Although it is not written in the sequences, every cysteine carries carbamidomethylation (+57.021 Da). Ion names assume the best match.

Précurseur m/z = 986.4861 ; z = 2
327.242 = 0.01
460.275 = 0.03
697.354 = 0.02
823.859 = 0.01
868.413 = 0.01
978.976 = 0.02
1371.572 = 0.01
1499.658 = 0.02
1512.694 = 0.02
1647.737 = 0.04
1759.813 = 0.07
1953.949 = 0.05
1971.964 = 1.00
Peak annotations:
460.275  y4
697.354  b6
823.859  y16^2+
868.413  b8
1499.658  y15
1512.694  b15
1759.813  y17
1971.964  prec
First choice: VLLFSDGNSQGATAEAIEK + a sodium ion in place of a proton (+21.982 Da) (site open) (confidence 0.40)

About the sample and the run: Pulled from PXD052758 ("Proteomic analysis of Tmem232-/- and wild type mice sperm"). Biological source: Mus musculus. The study asks how loss of the transmembrane protein TMEM232 causes immotile, malformed sperm and male infertility in mice. Sperm from caudal epididymides of three Tmem232 knockout and three wild-type adult mice were compared by TMT-labelled quantitative proteomics. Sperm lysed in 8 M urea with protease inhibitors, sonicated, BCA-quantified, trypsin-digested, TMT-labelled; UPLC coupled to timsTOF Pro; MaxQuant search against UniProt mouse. Conditions of this sample: material: sperm from caudal epididymis; time: 8 weeks old; multiplexed genotypes: Tmem232 knockout and wild type. The digesting enzyme was trypsin. Instrument used: timsTOF Pro. The peak lists were processed by MaxQuant, which moves fragments of known charge to their 1+ m/z.